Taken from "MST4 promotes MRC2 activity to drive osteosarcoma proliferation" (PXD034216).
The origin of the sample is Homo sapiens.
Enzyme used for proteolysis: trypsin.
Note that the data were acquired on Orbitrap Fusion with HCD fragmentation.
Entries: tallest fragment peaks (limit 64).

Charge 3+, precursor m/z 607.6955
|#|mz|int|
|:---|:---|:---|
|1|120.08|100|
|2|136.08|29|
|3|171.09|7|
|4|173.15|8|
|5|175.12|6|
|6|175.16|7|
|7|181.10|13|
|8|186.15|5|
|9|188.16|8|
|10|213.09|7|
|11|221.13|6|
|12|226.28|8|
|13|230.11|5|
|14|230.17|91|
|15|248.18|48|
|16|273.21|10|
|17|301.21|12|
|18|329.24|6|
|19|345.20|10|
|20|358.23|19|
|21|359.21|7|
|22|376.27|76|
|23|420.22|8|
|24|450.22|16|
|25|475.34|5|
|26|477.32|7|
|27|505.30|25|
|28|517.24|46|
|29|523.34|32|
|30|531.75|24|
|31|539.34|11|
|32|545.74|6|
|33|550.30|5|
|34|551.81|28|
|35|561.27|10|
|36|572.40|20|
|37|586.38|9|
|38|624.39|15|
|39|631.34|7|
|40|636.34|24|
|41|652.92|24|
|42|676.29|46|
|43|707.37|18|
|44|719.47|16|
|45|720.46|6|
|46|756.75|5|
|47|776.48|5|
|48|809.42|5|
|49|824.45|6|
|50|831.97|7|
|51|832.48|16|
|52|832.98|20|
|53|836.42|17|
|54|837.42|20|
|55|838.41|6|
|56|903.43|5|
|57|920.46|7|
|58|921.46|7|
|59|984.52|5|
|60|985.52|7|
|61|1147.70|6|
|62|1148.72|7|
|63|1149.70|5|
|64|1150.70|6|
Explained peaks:
| m/z | ion |
|---|---|
| 120.08 | imm. F |
| 230.17 | tag ion |
| 345.20 | b1 |
| 376.27 | y1 |
| 475.34 | y2 |
| 517.24 | b3 |
| 551.81 | b6++ |
| 572.40 | y3 |
| 586.38 | internal N(+0.98)LK(+229.16) |
| 652.92 | y7++ |
| 719.47 | y4 |
Candidates, best first:
1. (+229.16)-DGN(+0.98)LK(+229.16)DFPVK(+229.16): 98%
Formula: C75[13C]12H140N15[15N]3O23
Theoretical neutral mass: 1820.0652 Da
Taxon: Homo sapiens
Observed mass: 1820.065 Da